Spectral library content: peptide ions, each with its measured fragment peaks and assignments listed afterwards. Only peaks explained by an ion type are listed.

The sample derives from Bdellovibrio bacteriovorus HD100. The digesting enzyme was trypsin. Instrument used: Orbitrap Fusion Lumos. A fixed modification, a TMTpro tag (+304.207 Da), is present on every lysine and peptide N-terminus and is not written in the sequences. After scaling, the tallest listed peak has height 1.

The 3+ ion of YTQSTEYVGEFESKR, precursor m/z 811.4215
```
(305.214, 0.427) [tag ion]
(347.729, 0.454) [y3^2]
(440.281, 0.229) [a1]
(468.278, 0.812) [b1]
(569.326, 0.254) [b2]
(694.451, 0.257) [y3]
(697.387, 0.216) [b3]
(709.880, 0.197) [y9^2]
(784.416, 0.207) [b4]
(970.563, 0.196) [y5]
(982.999, 0.438) [y14^2]
(1014.502, 0.532) [b6]
(1156.625, 1.000) [y7]
(1255.691, 0.333) [y8]
(1418.762, 0.362) [y9]
(1462.712, 0.226) [b10]
(1964.996, 0.252) [y14]
```
Reliability: 99%

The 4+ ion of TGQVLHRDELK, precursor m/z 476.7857
```
(110.071, 0.346) [Imm-H]
(305.214, 0.146) [tag ion]
(367.883, 0.120) [y6^3]
(406.262, 0.376) [b1]
(445.274, 0.334) [b2-18]
(451.320, 0.410) [y1]
(463.283, 0.567) [b2]
(482.791, 0.168) [y5^2]
(542.808, 0.089) [y6-17^2]
(551.320, 0.853) [y6^2]
(563.344, 0.164) [a3]
(591.342, 1.000) [b3]
(607.862, 0.839) [y7^2]
(657.399, 0.294) [y8^2]
(670.865, 0.103) [b9^2]
(690.410, 0.287) [b4]
(741.427, 0.043) [y10-17^2]
(749.942, 0.044) [y10^2]
(808.474, 0.065) [y4]
```
Reliability: 99%

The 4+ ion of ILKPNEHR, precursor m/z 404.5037
```
(110.071, 0.288) [Imm-H]
(305.214, 0.826) [tag ion]
(312.178, 0.157) [y2]
(326.661, 0.204) [y5^2]
(390.304, 0.331) [a1]
(418.299, 1.000) [b1]
(441.219, 0.094) [y3]
(482.347, 0.451) [b3^2]
(531.384, 0.150) [b2]
(555.261, 0.292) [y4]
(635.288, 0.053) [y5-17]
(652.315, 0.455) [y5]
```
Reliability: 99%

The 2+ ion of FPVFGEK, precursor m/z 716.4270
```
(305.214, 0.264) [tag ion]
(424.288, 0.498) [a1]
(451.319, 0.381) [y1]
(452.283, 1.000) [b1]
(530.258, 0.039) [int(PVFGE)]
(580.362, 0.056) [y2]
(620.409, 0.077) [a3]
(637.383, 0.288) [y3]
(648.403, 0.208) [b3]
(784.452, 0.387) [y4]
(795.473, 0.114) [b4]
(852.491, 0.041) [b5]
(883.518, 0.072) [y5]
(980.572, 0.878) [y6]
```
Reliability: 99%